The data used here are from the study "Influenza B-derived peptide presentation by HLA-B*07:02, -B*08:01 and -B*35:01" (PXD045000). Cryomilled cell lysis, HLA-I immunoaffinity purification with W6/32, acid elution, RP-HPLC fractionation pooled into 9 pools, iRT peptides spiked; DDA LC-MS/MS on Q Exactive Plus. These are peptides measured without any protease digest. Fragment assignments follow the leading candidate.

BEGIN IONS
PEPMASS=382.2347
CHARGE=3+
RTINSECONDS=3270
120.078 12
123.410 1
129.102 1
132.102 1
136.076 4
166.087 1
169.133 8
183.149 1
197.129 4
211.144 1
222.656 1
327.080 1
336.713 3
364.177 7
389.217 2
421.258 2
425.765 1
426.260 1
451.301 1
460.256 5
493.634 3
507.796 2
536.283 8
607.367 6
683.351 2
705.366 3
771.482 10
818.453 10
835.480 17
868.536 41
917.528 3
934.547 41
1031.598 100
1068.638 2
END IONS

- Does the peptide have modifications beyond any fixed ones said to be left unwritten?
  No, none to report.

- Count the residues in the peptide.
  Residue count: 9.

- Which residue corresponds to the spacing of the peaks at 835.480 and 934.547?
  The observed gap, 99.067, agrees with the residue mass of valine (V), 99.068.

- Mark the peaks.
  y4 (607.367); y6 +LD (835.480); y7 +V (934.547); y8 +P (1031.598); b2 +IP (211.144); y5-NH3 (705.366); y6-NH3 (818.453); a2 (183.149); int PV-CO (169.133); int PV (197.129); imm Y (136.076)

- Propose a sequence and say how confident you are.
  IPVLDRIRY
Assignment confidence: near certain, 98%
Close rivals: none close